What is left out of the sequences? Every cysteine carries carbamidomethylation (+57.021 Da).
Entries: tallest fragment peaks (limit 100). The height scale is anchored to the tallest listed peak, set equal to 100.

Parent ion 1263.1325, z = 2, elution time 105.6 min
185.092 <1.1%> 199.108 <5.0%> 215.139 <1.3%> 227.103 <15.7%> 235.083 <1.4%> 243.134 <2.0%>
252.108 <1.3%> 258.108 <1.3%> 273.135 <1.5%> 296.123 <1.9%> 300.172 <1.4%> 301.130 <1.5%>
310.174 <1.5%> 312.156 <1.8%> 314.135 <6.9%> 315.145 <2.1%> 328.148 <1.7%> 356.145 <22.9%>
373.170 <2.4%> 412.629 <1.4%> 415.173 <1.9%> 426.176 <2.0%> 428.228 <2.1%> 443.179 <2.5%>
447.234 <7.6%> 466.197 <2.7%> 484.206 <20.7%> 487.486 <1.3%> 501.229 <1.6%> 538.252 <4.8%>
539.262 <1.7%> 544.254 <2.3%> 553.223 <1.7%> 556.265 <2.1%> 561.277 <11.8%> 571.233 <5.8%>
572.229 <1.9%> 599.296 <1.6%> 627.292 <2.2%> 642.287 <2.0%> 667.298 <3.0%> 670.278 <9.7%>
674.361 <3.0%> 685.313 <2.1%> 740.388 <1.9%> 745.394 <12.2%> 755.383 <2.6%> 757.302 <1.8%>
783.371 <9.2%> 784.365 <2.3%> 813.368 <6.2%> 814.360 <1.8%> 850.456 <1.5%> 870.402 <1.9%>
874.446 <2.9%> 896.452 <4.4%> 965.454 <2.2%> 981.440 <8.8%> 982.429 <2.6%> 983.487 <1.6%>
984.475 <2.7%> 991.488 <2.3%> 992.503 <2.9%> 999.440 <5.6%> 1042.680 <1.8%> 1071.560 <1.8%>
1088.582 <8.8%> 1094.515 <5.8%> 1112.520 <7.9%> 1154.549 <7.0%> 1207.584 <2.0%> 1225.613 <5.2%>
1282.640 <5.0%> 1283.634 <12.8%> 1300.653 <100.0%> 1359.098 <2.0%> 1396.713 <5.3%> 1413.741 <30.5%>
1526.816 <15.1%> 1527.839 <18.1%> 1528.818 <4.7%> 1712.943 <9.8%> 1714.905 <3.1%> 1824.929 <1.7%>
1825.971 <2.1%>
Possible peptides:
1. ELSPEEQWLLPDTIEAINHYK | 0.99
PTMs: none
Formula: C115H173N27O37
Monoisotopic mass: 2524.2486 Da
Precursor error: +0.7 ppm
Explained intensity: 84%
Source protein: Isocitrate dehydrogenase [NADP] (icd, P56063)
Species: Helicobacter pylori
Precursor neutral mass: 2524.250 Da
Peak labels: 185.092: internal SP, 199.108: internal PE-CO, 215.139: a2, 227.103: internal PE, 243.134: b2, 252.108: internal NH, 258.108: internal EQ, 273.135: internal HY-CO, 296.123: internal SPE-H2O, 300.172: internal WL, 301.130: internal HY, 310.174: y2, 312.156: b3-H2O, 314.135: internal SPE, 315.145: internal QW, 356.145: internal PEE, 415.173: internal NHY, 428.228: internal QWL, 443.179: internal SPEE, 447.234: y3, 484.206: internal PEEQ, 538.252: b5-H2O, 539.262: b5-H2O iso1, 544.254: y4-NH3, 556.265: b5, 561.277: y4, 627.292: internal PDTIEA, 667.298: b6-H2O, 670.278: internal PEEQW, 674.361: y5, 685.313: b6, 745.394: y6, 755.383: y13-NH3(2+), 783.371: internal PEEQWL, 784.365: internal PEEQWL iso1, 813.368: b7, 814.360: b7 iso1, 874.446: y7, 981.440: b8-H2O, 982.429: b8-NH3, 999.440: b8, 1071.560: y9-NH3, 1088.582: y9, 1094.515: b9-H2O, 1112.520: b9, 1207.584: b10-H2O, 1225.613: b10, 1282.640: y11-H2O, 1283.634: y11-NH3, 1300.653: y11, 1396.713: y12-NH3, 1413.741: y12, 1526.816: y13, 1527.839: y13 iso1, 1528.818: y13 iso2

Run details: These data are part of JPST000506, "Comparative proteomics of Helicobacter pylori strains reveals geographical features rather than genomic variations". Sample conditions: organism: Helicobacter pylori. Digest: trypsin.